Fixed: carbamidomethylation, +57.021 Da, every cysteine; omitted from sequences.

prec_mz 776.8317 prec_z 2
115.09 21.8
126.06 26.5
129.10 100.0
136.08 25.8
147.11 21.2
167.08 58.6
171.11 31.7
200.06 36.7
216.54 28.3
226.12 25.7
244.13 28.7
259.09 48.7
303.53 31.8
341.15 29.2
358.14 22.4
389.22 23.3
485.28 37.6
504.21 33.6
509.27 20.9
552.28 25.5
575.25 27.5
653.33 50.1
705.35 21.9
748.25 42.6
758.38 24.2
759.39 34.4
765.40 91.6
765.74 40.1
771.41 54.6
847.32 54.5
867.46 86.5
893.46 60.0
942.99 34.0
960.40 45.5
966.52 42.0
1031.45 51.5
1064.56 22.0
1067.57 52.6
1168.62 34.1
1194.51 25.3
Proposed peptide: EAGTYAIVCETHSD [very likely]
Mods: only the fixed ones
Monoisotopic mass: 1551.6511 Da
Precursor mass error: -1.5 ppm
Bond coverage: 6 of 13
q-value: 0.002
From protein: Cupredoxin domain-containing protein (KB449_21580, A0ABT6TL42)
Location: 122-135
Measured neutral mass: 1551.649 Da
Peptide ends: one end was not made by the enzyme
Labelled peaks: 136.08 [imm(Y)] | 341.15 [b4-H2O+] | 358.14 [y3+] | 504.21 [b5-H2O+] | 575.25 [b6-H2O+] | 748.25 [y6+] | 847.32 [y7+] | 960.40 [y8+] | 1031.45 [y9+] | 1194.51 [y10+]

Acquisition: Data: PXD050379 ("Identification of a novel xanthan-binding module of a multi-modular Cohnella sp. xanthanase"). Sample organism: Cohnella sp. Proteins were proteolysed with trypsin. Fragment spectra were generated by HCD and measured on Q Exactive HF.